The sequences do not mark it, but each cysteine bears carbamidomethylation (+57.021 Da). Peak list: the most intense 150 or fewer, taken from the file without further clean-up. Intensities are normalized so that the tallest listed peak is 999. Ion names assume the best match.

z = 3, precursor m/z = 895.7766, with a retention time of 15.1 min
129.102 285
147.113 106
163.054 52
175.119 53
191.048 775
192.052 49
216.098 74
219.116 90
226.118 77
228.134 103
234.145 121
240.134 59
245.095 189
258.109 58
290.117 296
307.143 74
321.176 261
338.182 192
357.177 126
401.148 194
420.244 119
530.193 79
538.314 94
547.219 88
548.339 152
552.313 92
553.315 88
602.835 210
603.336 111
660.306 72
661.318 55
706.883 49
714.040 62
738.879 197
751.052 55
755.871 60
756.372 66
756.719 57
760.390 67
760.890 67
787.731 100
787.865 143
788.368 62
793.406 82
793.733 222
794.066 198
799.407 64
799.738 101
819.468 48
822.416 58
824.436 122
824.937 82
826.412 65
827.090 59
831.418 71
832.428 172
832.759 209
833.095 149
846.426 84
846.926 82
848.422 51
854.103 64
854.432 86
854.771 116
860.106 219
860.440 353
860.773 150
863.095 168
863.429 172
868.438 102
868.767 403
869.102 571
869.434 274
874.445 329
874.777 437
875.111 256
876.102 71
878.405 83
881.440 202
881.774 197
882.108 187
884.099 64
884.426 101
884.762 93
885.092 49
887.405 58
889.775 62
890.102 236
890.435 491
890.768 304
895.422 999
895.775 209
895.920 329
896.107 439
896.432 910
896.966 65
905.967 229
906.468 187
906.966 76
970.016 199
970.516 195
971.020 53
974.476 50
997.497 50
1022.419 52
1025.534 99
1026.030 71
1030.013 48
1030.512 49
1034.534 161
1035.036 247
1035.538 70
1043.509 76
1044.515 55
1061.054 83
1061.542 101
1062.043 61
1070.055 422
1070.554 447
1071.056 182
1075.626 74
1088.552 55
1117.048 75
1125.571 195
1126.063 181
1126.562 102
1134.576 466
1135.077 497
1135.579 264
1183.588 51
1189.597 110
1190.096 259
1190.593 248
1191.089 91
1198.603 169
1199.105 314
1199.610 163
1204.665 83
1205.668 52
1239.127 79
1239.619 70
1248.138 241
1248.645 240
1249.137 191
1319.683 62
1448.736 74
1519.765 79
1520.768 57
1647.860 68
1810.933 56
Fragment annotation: y1-H2O (129.102); y1 (147.113); a1 (163.054); b1 (191.048); b1 iso1 (192.052); b2-CH4SO (226.118); int(VQ) (228.134); y2 (234.145); int(QE) (258.109); b2 (290.117); y3 (321.176); int(VQE) (357.177); b3-NH3 (401.148); y4 (420.244); b4-NH3 (530.193); y9++ (538.314); b4 (547.219); y5 (548.339); y10++ (602.835); y10++ iso1 (603.336); y19+++ (756.719); y13++ (760.390); y13++ iso1 (760.890); y20+++ (799.407); y20+++ iso1 (799.738); y7 (819.468); y14++ (824.436); y14++ iso1 (824.937); y21+++ (832.428); y21+++ iso1 (832.759); y21+++ iso2 (833.095); prec-CH4SO+++ (874.445); prec-CH4SO+++ iso1 (874.777); prec-CH4SO+++ iso2 (875.111); prec-H2O+++ (889.775); prec-NH3+++ (890.102); prec-NH3+++ iso1 (890.435); prec-NH3+++ iso2 (890.768); prec+++ (895.775); prec+++ iso1 (896.107); y15++ (905.967); y15++ iso1 (906.468); y15++ iso2 (906.966); y16++ (970.016); y16++ iso1 (970.516); y16++ iso2 (971.020); y17-H2O++ (1025.534); y17-H2O++ iso1 (1026.030); y17++ (1034.534); y17++ iso1 (1035.036); y17++ iso2 (1035.538); y18-H2O++ (1061.054); y18-NH3++ (1061.542); y18-NH3++ iso1 (1062.043); y18++ (1070.055); y18++ iso1 (1070.554); y18++ iso2 (1071.056); y9 (1075.626); y19-H2O++ (1125.571); y19-H2O++ iso1 (1126.063); y19-H2O++ iso2 (1126.562); y19++ (1134.576); y19++ iso1 (1135.077); y19++ iso2 (1135.579); y20-H2O++ (1189.597); y20-NH3++ (1190.096); y20-NH3++ iso1 (1190.593); y20-NH3++ iso2 (1191.089); y20++ (1198.603); y20++ iso1 (1199.105); y20++ iso2 (1199.610); y10 (1204.665); y10 iso1 (1205.668); y21-H2O++ (1239.127); y21-H2O++ iso1 (1239.619); y21++ (1248.138); y21++ iso1 (1248.645); y21++ iso2 (1249.137); y11 (1319.683); y12 (1448.736); y13 (1519.765); y13 iso1 (1520.768); y14 (1647.860); y15 (1810.933)
Shortlist:
* [Carbamyl]-M[Oxidation]VQEAEKYKAEDEKQRDKVSSK, probability 0.99
Modifications: carbamylation on the N-terminus and oxidation on M1
Precursor error: +0.2 ppm
Matched intensity: 61%
Bond coverage: 19 of 21
Protein: Heat shock cognate 71 kDa protein (HSPA8, P11142)
Species: Homo sapiens
Residues the ladder does not order: K14-Q15, R16-D17

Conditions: This one is from Homo sapiens. Recorded for this sample: clinical group: histologically normal; time: adult; material: natural killer cells; extract: basic reversed-phase peptide fractionation; method: basic reversed-phase fractionation, LTQ Orbitrap Elite; fraction: 15. Protein cleavage by trypsin. Frag. method: HCD.